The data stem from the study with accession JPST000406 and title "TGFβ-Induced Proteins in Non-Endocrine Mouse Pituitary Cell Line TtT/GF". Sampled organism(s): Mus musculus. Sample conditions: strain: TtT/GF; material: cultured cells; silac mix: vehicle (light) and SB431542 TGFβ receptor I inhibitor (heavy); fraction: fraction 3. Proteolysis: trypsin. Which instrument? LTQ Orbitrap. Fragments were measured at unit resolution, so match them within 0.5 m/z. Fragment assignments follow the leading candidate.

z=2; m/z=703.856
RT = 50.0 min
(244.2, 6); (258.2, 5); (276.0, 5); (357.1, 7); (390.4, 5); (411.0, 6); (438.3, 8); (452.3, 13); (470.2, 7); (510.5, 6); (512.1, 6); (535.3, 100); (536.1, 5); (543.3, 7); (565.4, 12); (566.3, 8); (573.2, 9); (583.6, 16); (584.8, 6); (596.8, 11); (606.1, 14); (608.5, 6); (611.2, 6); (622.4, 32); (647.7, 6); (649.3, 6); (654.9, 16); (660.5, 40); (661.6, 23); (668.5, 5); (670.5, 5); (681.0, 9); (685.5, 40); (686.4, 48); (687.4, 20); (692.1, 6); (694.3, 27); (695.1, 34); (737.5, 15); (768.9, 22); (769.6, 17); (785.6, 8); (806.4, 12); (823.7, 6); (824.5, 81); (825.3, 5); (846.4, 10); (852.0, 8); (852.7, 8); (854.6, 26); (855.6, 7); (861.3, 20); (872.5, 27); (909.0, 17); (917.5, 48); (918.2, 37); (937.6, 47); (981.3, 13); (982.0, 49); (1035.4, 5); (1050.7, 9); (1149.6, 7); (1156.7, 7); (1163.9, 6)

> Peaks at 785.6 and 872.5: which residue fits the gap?
The gap comes to 86.9. The residue that fits is serine (S), residue mass 87.0.

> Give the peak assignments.
y3 +PC(cam)R(+6) (438.3) | y4 +P (535.3) | y5 +S (622.4) | y6 +D (737.5) | y7 +S (824.5) | y8 +L (937.6) | y9 +L (1050.7) | b2 +EN (244.2) | b4 +LL (470.2) | b5 +L (583.6) | b6 +S (670.5) | b7 +D (785.6) | b8 +S (872.5) | y7-H2O (806.4) | b4-H2O (452.3) | b5-H2O (565.4) | b8-H2O (854.6) | precursor-H2O++ (695.1) | y4 13C (536.1) | b5 13C (584.8) | y7 13C (825.3)

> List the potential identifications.
ENLLLSDSPPC(cam)R(+6) (99%)